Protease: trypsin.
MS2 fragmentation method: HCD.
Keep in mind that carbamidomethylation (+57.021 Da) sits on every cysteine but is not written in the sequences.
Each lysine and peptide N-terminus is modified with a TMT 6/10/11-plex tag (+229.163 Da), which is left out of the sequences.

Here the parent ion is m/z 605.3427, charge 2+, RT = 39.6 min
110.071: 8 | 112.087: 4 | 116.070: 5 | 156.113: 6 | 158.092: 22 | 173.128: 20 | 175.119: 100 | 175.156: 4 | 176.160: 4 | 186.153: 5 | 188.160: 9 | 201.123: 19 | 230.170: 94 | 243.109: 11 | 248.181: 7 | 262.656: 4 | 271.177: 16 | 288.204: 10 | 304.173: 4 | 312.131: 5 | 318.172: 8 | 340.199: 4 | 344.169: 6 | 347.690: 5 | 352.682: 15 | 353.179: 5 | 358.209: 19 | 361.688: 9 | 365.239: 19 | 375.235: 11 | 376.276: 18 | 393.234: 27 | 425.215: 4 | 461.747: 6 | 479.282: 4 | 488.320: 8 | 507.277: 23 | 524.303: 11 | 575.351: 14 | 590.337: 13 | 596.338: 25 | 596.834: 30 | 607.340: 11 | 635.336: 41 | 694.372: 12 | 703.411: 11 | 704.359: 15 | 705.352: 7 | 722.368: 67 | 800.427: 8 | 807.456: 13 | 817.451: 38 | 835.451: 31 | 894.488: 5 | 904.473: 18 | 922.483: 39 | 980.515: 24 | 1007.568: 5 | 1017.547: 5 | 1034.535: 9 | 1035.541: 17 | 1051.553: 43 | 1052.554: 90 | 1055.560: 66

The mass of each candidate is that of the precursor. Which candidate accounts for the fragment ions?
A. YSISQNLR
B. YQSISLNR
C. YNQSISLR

C

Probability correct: 0.99
Fragment assignments:
175.119 y1
230.170 whole tag
722.368 b4
635.336 b3
922.483 b6
817.451 y7
835.451 b5
596.834 parent-17^2
393.234 b1
596.338 parent-18^2
507.277 b2
158.092 y1-17
173.128 internal-SI-28
358.209 y3-17
365.239 a1
201.123 internal-SI
904.473 b6-18
271.177 y2-17
704.359 b4-18
575.351 y5
807.456 a5
694.372 a4
375.235 y3
703.411 y6
607.340 a3
243.109 internal-NQ
288.204 y2
488.320 y4
800.427 y7-17
894.488 a6
112.087 immonium R-17
479.282 a2